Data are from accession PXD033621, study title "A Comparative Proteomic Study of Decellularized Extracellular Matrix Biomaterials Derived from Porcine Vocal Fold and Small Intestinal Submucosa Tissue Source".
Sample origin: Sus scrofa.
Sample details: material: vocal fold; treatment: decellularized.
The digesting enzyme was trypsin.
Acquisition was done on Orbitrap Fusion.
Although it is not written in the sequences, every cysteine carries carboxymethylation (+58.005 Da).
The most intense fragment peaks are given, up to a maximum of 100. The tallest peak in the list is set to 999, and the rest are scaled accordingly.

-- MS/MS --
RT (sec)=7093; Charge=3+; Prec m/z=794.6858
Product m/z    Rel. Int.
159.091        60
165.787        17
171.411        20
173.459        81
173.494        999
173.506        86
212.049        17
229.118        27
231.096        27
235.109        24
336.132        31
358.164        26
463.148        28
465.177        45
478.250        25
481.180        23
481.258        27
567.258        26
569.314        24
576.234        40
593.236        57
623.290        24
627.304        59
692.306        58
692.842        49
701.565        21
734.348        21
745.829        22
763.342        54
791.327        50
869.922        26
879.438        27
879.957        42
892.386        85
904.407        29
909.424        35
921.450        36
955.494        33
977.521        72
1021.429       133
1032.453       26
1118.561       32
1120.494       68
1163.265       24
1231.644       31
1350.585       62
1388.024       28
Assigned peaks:
y(2)	336.13
internal-EVE	358.16
b(4)	463.15
y(3)	465.18
b(5)	576.23
y(4)	593.24
y(5)	692.31
y(6)	763.34
b(7)	791.33
y(7)	892.39
b(8)	904.41
y(8)	1021.43
y(9)	1120.49
y(11)	1350.59
Match: M[+15.9949]EADLSQLQTEVEEAVQECR
Assignment confidence: 99%
Alternative assignments: none
Elemental formula: C95H156N26O41S2; Order not shown by the fragments: M1-D4, S6-Q7, T10-E11, C19-R20